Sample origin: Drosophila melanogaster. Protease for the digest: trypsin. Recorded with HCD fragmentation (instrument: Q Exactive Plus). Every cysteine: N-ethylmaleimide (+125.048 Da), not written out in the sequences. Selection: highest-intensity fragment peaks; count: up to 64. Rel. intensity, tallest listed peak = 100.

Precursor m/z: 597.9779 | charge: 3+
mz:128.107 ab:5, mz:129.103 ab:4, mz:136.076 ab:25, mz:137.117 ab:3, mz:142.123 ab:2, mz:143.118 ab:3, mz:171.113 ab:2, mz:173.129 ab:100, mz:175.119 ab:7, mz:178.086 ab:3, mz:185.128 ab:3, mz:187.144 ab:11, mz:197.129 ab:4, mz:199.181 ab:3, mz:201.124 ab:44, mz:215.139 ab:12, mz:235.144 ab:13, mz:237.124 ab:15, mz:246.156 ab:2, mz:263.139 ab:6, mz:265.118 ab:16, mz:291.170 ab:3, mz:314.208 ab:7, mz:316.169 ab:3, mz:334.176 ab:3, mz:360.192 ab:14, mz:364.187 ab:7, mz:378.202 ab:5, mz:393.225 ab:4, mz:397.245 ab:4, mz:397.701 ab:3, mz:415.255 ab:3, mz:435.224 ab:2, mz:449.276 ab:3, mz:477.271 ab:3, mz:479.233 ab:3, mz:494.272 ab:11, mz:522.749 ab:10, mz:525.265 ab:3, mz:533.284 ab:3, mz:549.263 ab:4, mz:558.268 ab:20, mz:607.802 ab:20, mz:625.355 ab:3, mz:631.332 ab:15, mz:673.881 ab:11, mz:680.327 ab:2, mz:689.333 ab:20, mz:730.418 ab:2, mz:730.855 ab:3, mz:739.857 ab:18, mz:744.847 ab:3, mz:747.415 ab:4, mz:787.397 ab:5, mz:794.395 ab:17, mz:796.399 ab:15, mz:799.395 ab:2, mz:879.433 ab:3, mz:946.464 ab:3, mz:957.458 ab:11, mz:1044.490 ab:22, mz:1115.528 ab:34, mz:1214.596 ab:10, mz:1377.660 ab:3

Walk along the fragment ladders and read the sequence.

For the precursor at m/z 597.9779 in charge state 3+, the neutral mass is 1790.912 Da.

y series from the C-terminal end, starting value H2O + H+ (19.018):
y1 175.119: +156.101 = R
y2 246.156: +71.037 = A
y3 393.225: +147.069 = F
y4 494.272: +101.047 = T
y5 631.332: +137.060 = H
y6 794.395: +163.063 = Y
y7 957.458: +163.063 = Y
y8 1044.490: +87.032 = S
y9 1115.528: +71.038 = A
y10 1214.596: +99.068 = V
y11 1377.660: +163.064 = Y
From the last y ion to the whole peptide (MH+): 414.26 = an unassigned stretch

b series from the N-terminal end, starting value H+ (1.007):
b2 201.124: +200.117 = maybe L/I + S, or T + V; order not shown
b3 314.208: +113.084 = L/I
b4 415.255: +101.047 = T

Sequence with mass gaps: <gap 200.117>LTYVASYYHTFAR. Each L may be isoleucine.

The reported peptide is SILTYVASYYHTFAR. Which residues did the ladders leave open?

200.117 Da is SI, whose residues add up to 200.116.
The peptide's calculated mass is 1790.899 Da.

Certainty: secure
Fragment ions: 136.076 is Imm-Y, 143.118 is internal VA-CO, 171.113 is internal VA, 173.129 is a2+, 175.119 is y1+, 187.144 is internal LT-CO, 197.129 is internal LT-H2O, 201.124 is b2+, 215.139 is internal LT, 235.144 is internal YV-CO, 237.124 is internal TY-CO, 246.156 is y2+, 263.139 is internal YV, 265.118 is internal TY, 314.208 is b3+, 316.169 is y5++, 334.176 is internal YVA, 360.192 is internal LTY-H2O, 364.187 is internal TYV, 378.202 is internal LTY, 393.225 is y3+, 397.245 is b4-H2O+, 397.701 is y6++, 415.255 is b4+, 435.224 is internal TYVA, 477.271 is internal LTYV, 479.233 is y7++, 494.272 is y4+, 522.749 is y8++, 549.263 is y9-H2O++, 558.268 is y9++, 607.802 is y10++, 631.332 is y5+, 680.327 is y11-H2O++, 689.333 is y11++, 730.418 is b7-H2O+, 730.855 is y12-H2O++, 739.857 is y12++, 787.397 is y13-H2O++, 794.395 is y6+, 796.399 is y13++, 957.458 is y7+, 1044.490 is y8+, 1115.528 is y9+, 1214.596 is y10+, 1377.660 is y11+